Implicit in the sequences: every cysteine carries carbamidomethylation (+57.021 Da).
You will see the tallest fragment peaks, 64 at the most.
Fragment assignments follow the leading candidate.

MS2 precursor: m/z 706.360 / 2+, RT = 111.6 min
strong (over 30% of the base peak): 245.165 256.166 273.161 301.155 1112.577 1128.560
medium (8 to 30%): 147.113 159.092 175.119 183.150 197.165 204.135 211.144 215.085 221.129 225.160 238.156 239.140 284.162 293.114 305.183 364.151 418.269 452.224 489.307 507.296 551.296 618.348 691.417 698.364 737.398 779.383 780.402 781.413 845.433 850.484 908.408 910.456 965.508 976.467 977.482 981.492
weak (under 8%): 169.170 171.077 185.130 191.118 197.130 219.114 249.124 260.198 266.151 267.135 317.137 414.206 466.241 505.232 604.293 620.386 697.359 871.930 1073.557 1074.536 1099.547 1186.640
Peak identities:
mz,ion
147.113,y1
204.135,y2
305.183,y3
418.269,y4
489.307,y5
618.348,y6
781.413,y7
910.456,y8
981.492,y9
1128.560,y10
171.077,b1
284.162,b2
266.151,b2-H2O
267.135,b2-NH3
414.206,b3-NH3
256.166,a2
697.359,precursor-H2O 2+
364.151,int AEY
Plausible peptides:
1. [+42.0106]-QIFAEYEALTGK (more likely than not, 80%)

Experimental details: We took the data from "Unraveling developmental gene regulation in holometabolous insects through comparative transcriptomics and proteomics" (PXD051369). The material is from Bombyx mori. Digestion enzyme: trypsin. Instrument and fragmentation method: Orbitrap Exploris 480, HCD.